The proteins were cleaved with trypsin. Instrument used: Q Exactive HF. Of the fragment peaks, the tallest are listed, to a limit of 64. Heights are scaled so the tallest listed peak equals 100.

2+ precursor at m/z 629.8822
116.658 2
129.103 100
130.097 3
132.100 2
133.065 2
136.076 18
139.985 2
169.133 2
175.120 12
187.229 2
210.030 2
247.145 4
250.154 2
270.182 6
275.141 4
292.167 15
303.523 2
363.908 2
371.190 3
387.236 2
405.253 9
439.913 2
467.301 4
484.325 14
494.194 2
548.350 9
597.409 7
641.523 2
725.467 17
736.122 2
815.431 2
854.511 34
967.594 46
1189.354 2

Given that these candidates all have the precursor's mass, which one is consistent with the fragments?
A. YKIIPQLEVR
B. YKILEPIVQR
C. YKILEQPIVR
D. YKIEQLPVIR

D
Matched b and y ions per candidate: 6 for A, 6 for B, 7 for C and 9 for D.

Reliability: almost certain, 99%
Identified fragments:
175.120  y1 +R
484.325  y4 +PVI
597.409  y5 +L
725.467  y6 +Q
854.511  y7 +E
967.594  y8 +I
548.350  y9^2+ +K
292.167  b2 +YK
405.253  b3 +I
467.301  y4-NH3
275.141  b2-NH3
387.236  b3-H2O
371.190  int. IEQ
136.076  Y immonium